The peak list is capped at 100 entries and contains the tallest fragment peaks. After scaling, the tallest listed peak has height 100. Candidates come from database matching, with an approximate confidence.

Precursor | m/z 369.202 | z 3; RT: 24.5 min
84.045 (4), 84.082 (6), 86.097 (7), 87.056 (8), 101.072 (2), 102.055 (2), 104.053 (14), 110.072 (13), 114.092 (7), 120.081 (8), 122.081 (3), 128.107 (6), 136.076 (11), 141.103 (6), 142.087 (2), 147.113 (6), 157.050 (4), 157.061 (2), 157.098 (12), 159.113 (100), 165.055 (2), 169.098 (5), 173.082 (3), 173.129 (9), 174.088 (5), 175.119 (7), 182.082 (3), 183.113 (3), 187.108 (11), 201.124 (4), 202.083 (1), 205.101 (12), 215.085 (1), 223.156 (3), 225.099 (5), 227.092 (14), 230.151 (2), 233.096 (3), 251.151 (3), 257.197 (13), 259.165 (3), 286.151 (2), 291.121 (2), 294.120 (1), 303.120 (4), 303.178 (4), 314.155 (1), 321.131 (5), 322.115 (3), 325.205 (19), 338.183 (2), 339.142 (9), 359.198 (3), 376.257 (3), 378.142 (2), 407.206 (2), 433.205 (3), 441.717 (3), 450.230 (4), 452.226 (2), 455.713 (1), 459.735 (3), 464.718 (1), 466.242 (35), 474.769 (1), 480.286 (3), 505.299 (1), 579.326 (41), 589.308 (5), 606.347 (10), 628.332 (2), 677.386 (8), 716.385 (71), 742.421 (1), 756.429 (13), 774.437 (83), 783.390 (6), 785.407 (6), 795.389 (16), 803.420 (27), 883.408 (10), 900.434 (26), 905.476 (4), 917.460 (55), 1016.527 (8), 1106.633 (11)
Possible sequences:
  VTMPATETKK [confident, 99%]
Modified residues: none
Chemical formula: C47H84N12O16S
Calculated mass: 1104.5849 Da
Intensity explained: 22%
Residues whose order the peaks leave open: V1-T2, T8-K9
Explained peaks: 84.05 = Imm-E-H2O | 84.08 = Imm-K-NH3 | 102.06 = Imm-E | 104.05 = Imm-M | 147.11 = y1 | 173.13 = a2 | 183.11 = b2-H2O | 201.12 = b2 | 257.20 = y2-H2O | 314.16 = b3-H2O | 376.26 = y3 | 505.30 = y4 | 606.35 = y5 | 677.39 = y6 | 756.43 = y7-H2O | 774.44 = y7 | 905.48 = y8
Probable second peptide in the scan: SVNSHIYQR (3+), giving 175.12 = y1 | 187.11 = b2 | 303.18 = y2 | 466.24 = y3 | 579.33 = y4 | 716.39 = y5 | 803.42 = y6 | 917.46 = y7 | 1016.53 = y8

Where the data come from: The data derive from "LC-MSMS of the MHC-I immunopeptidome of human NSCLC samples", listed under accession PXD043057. This one is from Homo sapiens. Was there a digestion step? No, the peptides were measured without protease treatment. Note that the instrument was orbitrap.